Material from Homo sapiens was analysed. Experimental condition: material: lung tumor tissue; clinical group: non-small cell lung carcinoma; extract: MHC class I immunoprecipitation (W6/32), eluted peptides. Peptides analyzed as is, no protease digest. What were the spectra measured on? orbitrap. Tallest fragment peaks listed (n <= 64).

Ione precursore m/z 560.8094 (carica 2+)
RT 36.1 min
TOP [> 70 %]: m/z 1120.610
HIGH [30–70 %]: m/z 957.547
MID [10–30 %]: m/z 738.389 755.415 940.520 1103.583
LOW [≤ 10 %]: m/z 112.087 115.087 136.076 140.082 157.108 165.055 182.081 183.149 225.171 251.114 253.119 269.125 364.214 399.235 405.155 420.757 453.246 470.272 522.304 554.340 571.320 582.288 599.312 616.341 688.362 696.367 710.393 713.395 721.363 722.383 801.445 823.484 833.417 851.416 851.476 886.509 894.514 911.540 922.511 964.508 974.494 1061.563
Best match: RLEAERIAY - 0.99
Modified residues: none
Elemental formula: C49H81N15O15
Monoisotopic mass: 1119.6037 Da
Precursor mass error: +0.5 ppm
Backbone bonds with an ion: 7 of 8
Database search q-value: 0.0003
Neutral mass: 1119.604 Da
Fragment annotation:
182.081	y1
253.119	y2
522.304	y4
722.383	y6
964.508	y8
399.235	b3
470.272	b4
599.312	b5
755.415	b6
833.417	y7-H2O
453.246	b4-NH3
582.288	b5-NH3
738.389	b6-NH3
851.476	b7-NH3
922.511	b8-NH3
571.320	a5
1120.610	precursor
112.087	Imm-R-NH3
136.076	Imm-Y